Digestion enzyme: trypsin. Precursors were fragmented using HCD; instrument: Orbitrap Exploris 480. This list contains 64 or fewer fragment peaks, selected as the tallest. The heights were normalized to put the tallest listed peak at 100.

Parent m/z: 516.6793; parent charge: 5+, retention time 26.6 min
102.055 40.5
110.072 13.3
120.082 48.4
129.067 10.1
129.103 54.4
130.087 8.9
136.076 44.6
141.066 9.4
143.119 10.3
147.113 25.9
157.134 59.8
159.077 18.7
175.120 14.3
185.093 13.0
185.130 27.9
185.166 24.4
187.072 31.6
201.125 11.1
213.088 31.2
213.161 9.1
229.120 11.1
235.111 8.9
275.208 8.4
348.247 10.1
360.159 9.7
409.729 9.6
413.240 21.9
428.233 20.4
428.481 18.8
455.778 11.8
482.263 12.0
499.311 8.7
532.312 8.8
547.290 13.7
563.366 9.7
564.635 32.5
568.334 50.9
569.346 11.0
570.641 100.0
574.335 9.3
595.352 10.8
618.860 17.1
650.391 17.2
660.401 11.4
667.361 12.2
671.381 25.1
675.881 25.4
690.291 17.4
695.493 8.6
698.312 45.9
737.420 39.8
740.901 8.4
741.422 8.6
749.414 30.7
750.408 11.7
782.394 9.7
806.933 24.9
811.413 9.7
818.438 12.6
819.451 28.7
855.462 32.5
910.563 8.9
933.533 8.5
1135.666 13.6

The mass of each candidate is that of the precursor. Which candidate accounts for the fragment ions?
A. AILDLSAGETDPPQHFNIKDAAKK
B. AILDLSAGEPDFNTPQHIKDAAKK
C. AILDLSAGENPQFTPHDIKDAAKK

Candidate B: AILDLSAGEPDFNTPQHIKDAAKK.

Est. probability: 0.99
Ions assigned: immonium E 102.055; immonium H 110.072; immonium F 120.082; int. AG 129.067; y1-H2O 129.103; y1-NH3 130.087; int. SA-H2O 141.066; y1 147.113; a2 157.134; int. SA 159.077; int. PD-CO 185.093; b2 185.130; int. GE 187.072; int. LS 201.125; int. PD 213.088; int. LD 229.120; y2 275.208; int. PDF 360.159; b4 413.240; y8(2+) 455.778; y5 532.312; y10(2+) 568.334; y15(3+) 570.641; b6-H2O 595.352; y11(2+) 618.860; y6 660.401; y12-NH3(2+) 667.361; y12(2+) 675.881; y13-NH3(2+) 740.901; b8 741.422; y13(2+) 749.414; y14(2+) 806.933; y15(2+) 855.462; y8 910.563; y10 1135.666